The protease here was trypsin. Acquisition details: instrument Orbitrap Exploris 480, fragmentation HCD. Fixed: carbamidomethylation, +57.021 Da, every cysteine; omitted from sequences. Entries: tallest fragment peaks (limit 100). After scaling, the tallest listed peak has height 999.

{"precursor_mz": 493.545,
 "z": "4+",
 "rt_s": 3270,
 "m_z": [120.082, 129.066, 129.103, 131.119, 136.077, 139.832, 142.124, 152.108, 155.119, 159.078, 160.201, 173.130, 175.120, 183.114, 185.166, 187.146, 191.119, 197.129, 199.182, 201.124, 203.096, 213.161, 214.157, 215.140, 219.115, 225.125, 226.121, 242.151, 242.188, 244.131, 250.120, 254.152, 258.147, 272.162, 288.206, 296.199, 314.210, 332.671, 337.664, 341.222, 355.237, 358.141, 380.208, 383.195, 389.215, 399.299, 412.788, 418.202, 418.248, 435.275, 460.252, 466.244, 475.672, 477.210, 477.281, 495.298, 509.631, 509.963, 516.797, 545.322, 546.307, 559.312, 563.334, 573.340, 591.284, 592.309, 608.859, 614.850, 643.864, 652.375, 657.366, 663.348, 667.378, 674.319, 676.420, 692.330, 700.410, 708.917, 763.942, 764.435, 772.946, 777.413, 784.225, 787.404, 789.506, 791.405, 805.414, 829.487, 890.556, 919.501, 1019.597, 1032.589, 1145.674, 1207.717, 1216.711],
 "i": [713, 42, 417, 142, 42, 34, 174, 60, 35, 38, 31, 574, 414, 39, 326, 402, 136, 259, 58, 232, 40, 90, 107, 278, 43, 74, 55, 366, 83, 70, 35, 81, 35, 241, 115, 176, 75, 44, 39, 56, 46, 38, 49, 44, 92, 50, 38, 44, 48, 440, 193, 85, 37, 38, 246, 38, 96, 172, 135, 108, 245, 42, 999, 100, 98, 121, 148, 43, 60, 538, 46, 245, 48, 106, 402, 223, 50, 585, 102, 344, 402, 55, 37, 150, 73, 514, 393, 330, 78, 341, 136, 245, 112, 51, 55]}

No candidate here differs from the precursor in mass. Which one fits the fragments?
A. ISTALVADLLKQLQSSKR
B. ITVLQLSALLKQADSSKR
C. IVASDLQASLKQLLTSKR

It is B, ITVLQLSALLKQADSSKR. b and y ions matched: 4 for A, 19 for B and 4 for C.

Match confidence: very strong, 99%
Peak assignments: 175.120: y1, 477.281: y4, 592.309: y5, 663.348: y6, 791.405: y7, 919.501: y8, 460.252: y8^2, 1032.589: y9, 516.797: y9^2, 1145.674: y10, 573.340: y10^2, 1216.711: y11, 608.859: y11^2, 652.375: y12^2, 708.917: y13^2, 772.946: y14^2, 829.487: y15^2, 215.140: b2, 314.210: b3, 643.864: y12-NH3^2, 700.410: y13-NH3^2, 763.942: y14-H2O^2, 764.435: y14-NH3^2, 197.129: b2-H2O, 296.199: b3-H2O, 187.146: a2, 159.078: internal SA, 173.130: internal TV-CO, 183.114: internal TV-H2O, 185.166: internal VL-CO, 201.124: internal TV, 213.161: internal VL, 214.157: internal LQ-CO, 242.151: internal LQ, 242.188: internal LK, 254.152: internal LSA-H2O, 272.162: internal LSA, 341.222: internal VLQ, 355.237: internal LQL